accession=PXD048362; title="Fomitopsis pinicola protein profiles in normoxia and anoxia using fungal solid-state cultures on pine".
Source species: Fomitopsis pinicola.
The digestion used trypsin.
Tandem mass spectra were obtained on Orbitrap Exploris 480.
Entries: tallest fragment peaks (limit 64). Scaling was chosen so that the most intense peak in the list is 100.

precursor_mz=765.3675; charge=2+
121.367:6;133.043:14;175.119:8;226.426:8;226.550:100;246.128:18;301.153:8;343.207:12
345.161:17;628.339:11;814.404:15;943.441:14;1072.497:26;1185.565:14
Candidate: LAC(cam)LEEADGVEPAR
Match confidence: 99%
Alternative assignments: n/a
Modified residues: carbamidomethylation on C3
Chemical formula: C63H104N18O24S
Error: +0.8 ppm
Matched intensity: 48%
Backbone bonds with an ion: 7 of 13
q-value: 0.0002
Protein: glutamine--tRNA ligase (FOMPIDRAFT_1115624, S8FQS4)
Labelled peaks:
121.367:6 (unassigned);133.043:14 (imm(C(cam)));175.119:8 (y(1));226.426:8 (unassigned);226.550:100 (unassigned);246.128:18 (unassigned);301.153:8 (unassigned);343.207:12 (y(3))
345.161:17 (b(3));628.339:11 (y(6));814.404:15 (y(8));943.441:14 (y(9));1072.497:26 (y(10));1185.565:14 (y(11))